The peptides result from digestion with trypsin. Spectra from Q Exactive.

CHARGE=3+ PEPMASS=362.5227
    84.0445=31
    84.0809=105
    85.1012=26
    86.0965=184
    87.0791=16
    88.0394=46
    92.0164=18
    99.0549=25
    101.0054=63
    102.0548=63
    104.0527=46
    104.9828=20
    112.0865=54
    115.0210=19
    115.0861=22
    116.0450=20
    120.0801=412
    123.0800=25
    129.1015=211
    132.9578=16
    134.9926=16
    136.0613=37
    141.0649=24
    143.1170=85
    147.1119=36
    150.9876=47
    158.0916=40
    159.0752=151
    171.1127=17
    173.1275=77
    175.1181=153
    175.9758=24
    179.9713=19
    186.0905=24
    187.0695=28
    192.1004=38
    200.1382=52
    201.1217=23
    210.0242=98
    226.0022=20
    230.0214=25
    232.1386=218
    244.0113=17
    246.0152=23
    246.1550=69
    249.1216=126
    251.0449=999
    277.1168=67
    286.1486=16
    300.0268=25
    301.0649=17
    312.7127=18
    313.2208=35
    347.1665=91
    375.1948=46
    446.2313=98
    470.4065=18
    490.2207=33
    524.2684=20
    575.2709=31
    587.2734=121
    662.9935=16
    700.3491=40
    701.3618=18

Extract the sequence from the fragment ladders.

Since the precursor at m/z 362.5227 has charge 3+, its neutral mass is 1084.546 Da.

The y ladder begins at 19.018 (water plus a proton) and is read from the C-terminus:
y1 175.1181: +156.1003 = R
y2 246.1550: +71.0369 = A
y3 375.1948: +129.0398 = E
y4 490.2207: +115.0259 = D
y5 587.2734: +97.0527 = P
y6 700.3491: +113.0757 = L/I
Subtract the last y ion from the whole peptide (MH+): 385.20 = a gap that this step does not resolve

That gives [gap 385.20]LPDEAR; these steps do not settle the rest. Read L as L or I.

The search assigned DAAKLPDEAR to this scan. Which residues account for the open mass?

Gap 385.20 -> DAAK (385.196)
Calculated mass 1084.551 Da; observed 1084.546 Da.

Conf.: very high, 99%
Peak labels:
y1	175.1181
y2	246.1550
y3	375.1948
y4	490.2207
y5	587.2734
y6	700.3491
b2	187.0695
y1-NH3	158.0916
a1	88.0394
a2	159.0752
immonium E-H2O	84.0445
immonium K-NH3	84.0809
immonium L/I	86.0965
immonium E	102.0548
immonium R-NH3	112.0865